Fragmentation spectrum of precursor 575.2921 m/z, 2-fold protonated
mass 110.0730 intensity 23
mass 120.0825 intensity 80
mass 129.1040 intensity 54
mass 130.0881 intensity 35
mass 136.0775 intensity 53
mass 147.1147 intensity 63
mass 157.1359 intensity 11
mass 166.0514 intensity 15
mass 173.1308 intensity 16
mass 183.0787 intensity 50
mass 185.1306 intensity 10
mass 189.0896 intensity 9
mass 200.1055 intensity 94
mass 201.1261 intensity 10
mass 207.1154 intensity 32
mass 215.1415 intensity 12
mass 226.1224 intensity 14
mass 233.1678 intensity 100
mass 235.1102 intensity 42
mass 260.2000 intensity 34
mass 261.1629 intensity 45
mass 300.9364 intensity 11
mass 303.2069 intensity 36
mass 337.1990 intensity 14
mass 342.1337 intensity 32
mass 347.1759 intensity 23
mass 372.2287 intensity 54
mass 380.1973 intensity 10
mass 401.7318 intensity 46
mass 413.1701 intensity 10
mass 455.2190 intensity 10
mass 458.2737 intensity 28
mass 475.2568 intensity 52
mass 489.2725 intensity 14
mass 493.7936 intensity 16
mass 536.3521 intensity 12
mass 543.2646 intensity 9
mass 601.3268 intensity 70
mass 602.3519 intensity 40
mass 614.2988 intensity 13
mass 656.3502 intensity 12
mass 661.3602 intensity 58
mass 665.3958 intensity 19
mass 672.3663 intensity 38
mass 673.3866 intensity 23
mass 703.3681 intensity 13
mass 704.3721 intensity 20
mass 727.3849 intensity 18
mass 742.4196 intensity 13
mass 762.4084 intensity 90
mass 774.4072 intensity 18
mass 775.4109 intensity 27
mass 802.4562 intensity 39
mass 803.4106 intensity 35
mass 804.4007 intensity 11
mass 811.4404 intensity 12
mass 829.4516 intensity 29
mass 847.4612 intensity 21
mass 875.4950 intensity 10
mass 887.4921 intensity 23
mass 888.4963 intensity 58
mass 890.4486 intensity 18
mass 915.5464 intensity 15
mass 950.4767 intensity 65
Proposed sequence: AQFMAPEDIK, probability 0.99
Mods: none | Theoretical neutral mass: 1148.5536 Da | Precursor mass error: +14.0 ppm | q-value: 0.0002 | Observed mass: 1148.570 Da
Labelled peaks: imm. F (120.0825), y1-H2O (129.1040), y1-NH3 (130.0881), y1 (147.1147), b2-NH3 (183.0787), b2 (200.1055), y2 (260.2000), int PED (342.1337), b3 (347.1759), int APED (413.1701), int PEDI (455.2190), y5 (601.3268), y6 (672.3663), y7 (803.4106), y8 (950.4767)
Looks chimeric with: KATSTLASSITSVGDGVK (3+), giving y3 (303.2069), y5 (475.2568), b5 (489.2725), y7 (661.3602), y8 (762.4084), b9 (847.4612), y9 (875.4950)

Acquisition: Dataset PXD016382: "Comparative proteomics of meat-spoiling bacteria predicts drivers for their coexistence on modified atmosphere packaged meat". The sample: material: bacterial cells; medium: meat simulation medium; time: exponential growth phase. Proteolysis was carried out with trypsin. The peptide ions were fragmented by HCD; the mass spectrometer was Q Exactive HF-X.